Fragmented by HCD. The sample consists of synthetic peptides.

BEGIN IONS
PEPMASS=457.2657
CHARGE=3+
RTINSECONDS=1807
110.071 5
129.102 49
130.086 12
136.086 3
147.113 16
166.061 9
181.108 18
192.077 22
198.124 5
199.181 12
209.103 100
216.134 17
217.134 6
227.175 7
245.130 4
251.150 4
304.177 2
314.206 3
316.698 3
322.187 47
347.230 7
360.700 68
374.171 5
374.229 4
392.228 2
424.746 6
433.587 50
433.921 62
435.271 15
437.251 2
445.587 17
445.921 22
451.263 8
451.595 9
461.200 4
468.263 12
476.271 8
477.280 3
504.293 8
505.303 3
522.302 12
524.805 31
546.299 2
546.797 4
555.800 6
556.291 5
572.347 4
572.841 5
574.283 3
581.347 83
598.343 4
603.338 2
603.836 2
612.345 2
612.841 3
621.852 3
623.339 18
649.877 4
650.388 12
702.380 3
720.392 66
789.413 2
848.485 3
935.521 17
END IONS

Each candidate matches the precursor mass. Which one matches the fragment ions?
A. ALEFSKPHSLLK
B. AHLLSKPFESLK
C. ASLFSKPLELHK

Chosen: B (AHLLSKPFESLK).

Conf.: 0.99
Fragment annotation:
* 110.071 = immonium H
* 129.102 = y1-H2O
* 130.086 = y1-NH3
* 147.113 = y1
* 181.108 = a2
* 198.124 = int. SK-H2O
* 199.181 = int. LL-CO
* 209.103 = b2
* 216.134 = int. SK
* 217.134 = int. PF-CO
* 227.175 = int. LL
* 245.130 = int. PF
* 251.150 = int. HL
* 304.177 = b3-H2O
* 314.206 = int. LLS
* 316.698 = b6-H2O++
* 322.187 = b3
* 347.230 = y3
* 360.700 = y6++
* 374.171 = int. PFE
* 374.229 = b7++
* 424.746 = y7++
* 433.587 = y11+++
* 433.921 = y11+++ isotope
* 435.271 = b4
* 451.263 = p-H2O+++
* 451.595 = p-NH3+++
* 461.200 = int. PFES
* 468.263 = y8++
* 476.271 = y4
* 504.293 = b5-H2O
* 522.302 = b5
* 524.805 = y9++
* 546.797 = b10-H2O++
* 555.800 = b10++
* 572.347 = y10-H2O++
* 574.283 = int. PFESL
* 581.347 = y10++
* 603.338 = b11-H2O++
* 603.836 = b11-H2O++ isotope
* 612.345 = b11++
* 623.339 = y5
* 649.877 = y11++
* 702.380 = y6-H2O
* 720.392 = y6
* 848.485 = y7
* 935.521 = y8